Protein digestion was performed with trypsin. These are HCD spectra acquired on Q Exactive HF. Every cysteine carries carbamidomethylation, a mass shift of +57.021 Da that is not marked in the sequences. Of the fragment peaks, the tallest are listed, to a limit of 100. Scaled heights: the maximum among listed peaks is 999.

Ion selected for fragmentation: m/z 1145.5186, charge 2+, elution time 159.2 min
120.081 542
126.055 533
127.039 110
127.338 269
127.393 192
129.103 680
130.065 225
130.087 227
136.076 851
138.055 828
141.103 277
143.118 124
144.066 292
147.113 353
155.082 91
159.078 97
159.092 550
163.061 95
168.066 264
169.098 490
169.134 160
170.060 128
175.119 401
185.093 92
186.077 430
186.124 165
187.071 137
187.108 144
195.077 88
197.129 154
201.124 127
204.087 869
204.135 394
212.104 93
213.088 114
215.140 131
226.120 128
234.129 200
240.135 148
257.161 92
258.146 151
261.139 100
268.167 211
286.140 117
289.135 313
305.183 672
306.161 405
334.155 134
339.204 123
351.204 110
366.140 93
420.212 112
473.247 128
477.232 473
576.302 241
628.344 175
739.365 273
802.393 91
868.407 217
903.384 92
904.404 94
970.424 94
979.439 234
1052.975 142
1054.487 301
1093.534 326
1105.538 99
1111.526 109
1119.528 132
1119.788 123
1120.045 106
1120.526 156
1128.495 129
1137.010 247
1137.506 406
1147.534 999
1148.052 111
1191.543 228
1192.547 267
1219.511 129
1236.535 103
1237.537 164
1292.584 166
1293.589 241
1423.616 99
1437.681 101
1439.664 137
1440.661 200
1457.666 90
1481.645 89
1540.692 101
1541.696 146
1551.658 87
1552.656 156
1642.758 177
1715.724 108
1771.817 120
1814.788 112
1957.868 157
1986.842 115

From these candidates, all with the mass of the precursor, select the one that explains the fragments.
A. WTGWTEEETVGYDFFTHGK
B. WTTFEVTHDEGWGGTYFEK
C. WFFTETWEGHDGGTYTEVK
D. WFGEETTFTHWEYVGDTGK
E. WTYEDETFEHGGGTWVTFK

Best fit: D
Matched b and y ions per candidate: 3 for A, 1 for B, 3 for C, 15 for D and 1 for E.

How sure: near certain
Fragment matches:
120.081 → imm F
129.103 → y1-H2O+
130.087 → y1-NH3+
136.076 → imm Y
147.113 → y1+
159.092 → imm W
186.124 → y2-H2O+
187.108 → y2-NH3+
204.135 → y2+
305.183 → y3+
306.161 → a2+
334.155 → b2+
420.212 → y4+
477.232 → y5+
576.302 → y6+
739.365 → y7+
868.407 → y8+
970.424 → y17-NH3++
1054.487 → y9+
1191.543 → y10+
1192.547 → y10+ 13C
1236.535 → b10+
1292.584 → y11+
1293.589 → y11+ 13C
1439.664 → y12+
1440.661 → y12+ 13C
1551.658 → b12+
1552.656 → b12+ 13C